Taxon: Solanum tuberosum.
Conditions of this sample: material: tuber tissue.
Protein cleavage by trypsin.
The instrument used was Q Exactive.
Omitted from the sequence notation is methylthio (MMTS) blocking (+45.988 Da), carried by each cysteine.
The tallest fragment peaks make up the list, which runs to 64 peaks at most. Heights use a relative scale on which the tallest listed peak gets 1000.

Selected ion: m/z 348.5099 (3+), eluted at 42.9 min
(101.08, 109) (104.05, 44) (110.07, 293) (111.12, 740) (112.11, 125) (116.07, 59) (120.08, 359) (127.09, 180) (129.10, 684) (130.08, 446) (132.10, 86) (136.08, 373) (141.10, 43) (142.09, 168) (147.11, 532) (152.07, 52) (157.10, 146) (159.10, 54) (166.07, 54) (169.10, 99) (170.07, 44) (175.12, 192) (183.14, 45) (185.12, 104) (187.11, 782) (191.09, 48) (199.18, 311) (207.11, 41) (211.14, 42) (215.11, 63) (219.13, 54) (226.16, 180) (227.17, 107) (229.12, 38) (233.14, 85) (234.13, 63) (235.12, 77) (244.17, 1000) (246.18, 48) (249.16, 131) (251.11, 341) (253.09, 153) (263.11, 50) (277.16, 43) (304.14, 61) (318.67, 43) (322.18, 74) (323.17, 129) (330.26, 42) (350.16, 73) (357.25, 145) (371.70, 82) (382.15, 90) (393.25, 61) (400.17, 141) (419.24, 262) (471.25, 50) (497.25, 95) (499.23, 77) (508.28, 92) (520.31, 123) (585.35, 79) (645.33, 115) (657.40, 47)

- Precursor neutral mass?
  Applying (m/z − 1.00728) × 3 yields 1042.508 Da.

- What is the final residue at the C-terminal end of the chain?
  Lysine, i.e. K.

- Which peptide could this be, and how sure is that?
    DVSPHDFVK (almost certain)

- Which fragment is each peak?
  {"immonium H": 110.07, "immonium F": 120.08, "y(1)-H2O": 129.10, "y(1)-NH3": 130.08, "y(1)": 147.11, "a(2)": 187.11, "y(2)": 246.18, "y(5)++": 323.17, "y(6)++": 371.70, "y(3)": 393.25, "int(HDFV)": 499.23, "y(4)": 508.28, "y(5)": 645.33}

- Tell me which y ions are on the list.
  y1, y2, y3, y4, y5 and y6.